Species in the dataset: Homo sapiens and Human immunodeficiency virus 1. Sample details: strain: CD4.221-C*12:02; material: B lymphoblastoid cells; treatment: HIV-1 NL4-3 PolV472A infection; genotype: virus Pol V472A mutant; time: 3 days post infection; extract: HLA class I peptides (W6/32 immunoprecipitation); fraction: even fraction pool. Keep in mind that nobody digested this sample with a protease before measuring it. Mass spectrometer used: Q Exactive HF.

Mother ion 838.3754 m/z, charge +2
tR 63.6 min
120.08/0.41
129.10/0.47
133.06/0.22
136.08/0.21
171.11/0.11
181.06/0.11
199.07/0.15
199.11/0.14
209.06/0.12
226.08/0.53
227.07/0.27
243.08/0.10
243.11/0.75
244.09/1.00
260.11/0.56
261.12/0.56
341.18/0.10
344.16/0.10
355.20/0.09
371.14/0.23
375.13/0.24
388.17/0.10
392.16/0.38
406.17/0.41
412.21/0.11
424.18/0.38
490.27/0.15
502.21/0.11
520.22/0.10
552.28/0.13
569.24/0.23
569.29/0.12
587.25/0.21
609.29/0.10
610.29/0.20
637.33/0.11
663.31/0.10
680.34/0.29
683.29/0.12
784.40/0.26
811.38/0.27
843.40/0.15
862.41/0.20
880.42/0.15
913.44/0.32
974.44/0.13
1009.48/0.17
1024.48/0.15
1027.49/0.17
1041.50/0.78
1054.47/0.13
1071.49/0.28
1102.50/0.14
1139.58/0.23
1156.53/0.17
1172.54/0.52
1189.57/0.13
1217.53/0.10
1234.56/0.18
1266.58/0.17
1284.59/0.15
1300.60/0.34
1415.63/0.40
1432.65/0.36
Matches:
1. ENPTYKFFEQMQN (99%)
Modified residues: none; Precursor error: +0.9 ppm; Bond coverage: 9 of 12; Source protein: Amyloid-beta precursor protein (APP, P05067); Protein's organism: Homo sapiens; Observed mass: 1674.736 Da
Fragment matches: 120.08: imm. F, 133.06: y1, 136.08: imm. Y, 171.11: int PT-CO, 199.11: int PT, 226.08: b2-H2O, 227.07: b2-NH3, 243.11: y2-H2O, 244.09: b2, 260.11: int QM, 261.12: y2, 375.13: y3-NH3, 388.17: int QMQ, 392.16: y3, 424.18: b4-H2O, 490.27: int PTYK, 502.21: y4-H2O, 520.22: y4, 552.28: int KFFE, 587.25: b5-H2O, 637.33: int PTYKF, 784.40: int PTYKFF, 862.41: b7-H2O, 880.42: b7, 1009.48: b8-H2O, 1027.49: b8, 1054.47: y8-NH3, 1071.49: y8, 1156.53: b9, 1217.53: y9-NH3, 1234.56: y9, 1266.58: b10-H2O, 1284.59: b10, 1415.63: b11, 1432.65: y11